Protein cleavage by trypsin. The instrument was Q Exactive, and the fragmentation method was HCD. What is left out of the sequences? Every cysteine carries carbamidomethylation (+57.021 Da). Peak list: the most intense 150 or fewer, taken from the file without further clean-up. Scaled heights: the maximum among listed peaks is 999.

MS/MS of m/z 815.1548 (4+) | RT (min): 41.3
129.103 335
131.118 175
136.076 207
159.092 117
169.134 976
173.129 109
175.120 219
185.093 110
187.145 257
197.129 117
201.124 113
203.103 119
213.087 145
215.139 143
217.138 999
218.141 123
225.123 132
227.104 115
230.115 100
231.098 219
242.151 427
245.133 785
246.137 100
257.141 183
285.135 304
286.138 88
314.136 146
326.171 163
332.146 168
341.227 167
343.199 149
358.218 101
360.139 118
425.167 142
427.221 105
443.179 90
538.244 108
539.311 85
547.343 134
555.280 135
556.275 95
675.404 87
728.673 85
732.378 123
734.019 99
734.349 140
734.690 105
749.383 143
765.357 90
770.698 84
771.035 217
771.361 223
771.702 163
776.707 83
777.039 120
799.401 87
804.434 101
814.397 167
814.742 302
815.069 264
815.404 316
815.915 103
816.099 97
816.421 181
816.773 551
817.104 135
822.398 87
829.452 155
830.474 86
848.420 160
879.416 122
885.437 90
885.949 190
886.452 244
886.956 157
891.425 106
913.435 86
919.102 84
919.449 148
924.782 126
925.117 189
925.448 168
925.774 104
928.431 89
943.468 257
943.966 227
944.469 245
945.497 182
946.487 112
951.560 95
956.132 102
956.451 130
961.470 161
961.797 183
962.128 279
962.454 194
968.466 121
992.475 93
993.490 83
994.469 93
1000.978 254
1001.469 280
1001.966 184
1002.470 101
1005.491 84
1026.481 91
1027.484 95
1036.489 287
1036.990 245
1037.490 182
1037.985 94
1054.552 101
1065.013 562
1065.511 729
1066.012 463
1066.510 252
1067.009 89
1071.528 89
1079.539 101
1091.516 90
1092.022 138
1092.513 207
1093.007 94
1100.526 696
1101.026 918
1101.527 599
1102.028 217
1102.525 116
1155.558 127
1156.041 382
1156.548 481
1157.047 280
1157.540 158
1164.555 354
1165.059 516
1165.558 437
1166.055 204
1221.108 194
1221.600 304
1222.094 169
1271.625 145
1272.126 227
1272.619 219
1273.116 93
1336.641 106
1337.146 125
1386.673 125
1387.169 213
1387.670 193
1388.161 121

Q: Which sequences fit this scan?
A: LMLQTETIQAGADDFKERYENEQPFRK (prob. 0.99)

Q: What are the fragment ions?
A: 547.343 y4; 675.404 y5; 804.434 y6; 885.949 y13++; 943.468 y14++; 1000.978 y15++; 1036.489 y16++; 1065.013 y17++; 1100.526 y18++; 734.019 y18+++; 1164.555 y19++; 776.707 y19+++; 1221.108 y20++; 1271.625 y21++; 1386.673 y23++; 924.782 y23+++; 245.133 b2; 358.218 b3; 129.103 y1-H2O; 992.475 y15-NH3++; 1027.484 y16-H2O++; 1091.516 y18-H2O++; 1092.022 y18-NH3++; 1155.558 y19-H2O++; 1156.041 y19-NH3++; 799.401 b7-H2O; 217.138 a2; 314.136 internal TET-H2O; 332.146 internal TET; 343.199 internal LQT; 136.076 immonium Y; 218.141 a2 isotope; 246.137 b2 isotope; 734.349 y18+++ isotope; 777.039 y19+++ isotope; 886.452 y13++ isotope; 886.956 y13++ 2nd isotope; 925.117 y23+++ isotope; 925.448 y23+++ 2nd isotope; 925.774 y23+++ 3rd isotope; 943.966 y14++ isotope; 944.469 y14++ 2nd isotope; 1036.990 y16++ isotope; 1037.490 y16++ 2nd isotope; 1037.985 y16++ 3rd isotope; 1065.511 y17++ isotope; 1066.012 y17++ 2nd isotope; 1066.510 y17++ 3rd isotope; 1101.026 y18++ isotope; 1101.527 y18++ 2nd isotope; 1102.028 y18++ 3rd isotope; 1156.548 y19-NH3++ isotope; 1157.047 y19-NH3++ 2nd isotope; 1157.540 y19-NH3++ 3rd isotope; 1165.059 y19++ isotope; 1165.558 y19++ 2nd isotope; 1166.055 y19++ 3rd isotope; 1221.600 y20++ isotope; 1222.094 y20++ 2nd isotope; 1272.126 y21++ isotope; 1272.619 y21++ 2nd isotope; 1273.116 y21++ 3rd isotope; 1387.169 y23++ isotope; 1387.670 y23++ 2nd isotope; 1388.161 y23++ 3rd isotope

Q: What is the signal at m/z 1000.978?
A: The peak at m/z 1000.978 comes from y15++, that is, the last 15 residues (DDFKERYENEQPFRK), charge 2+.

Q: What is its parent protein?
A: Phakinin (BFSP2, Q13515), residues 174 to 200.

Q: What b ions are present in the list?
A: b2 and b3.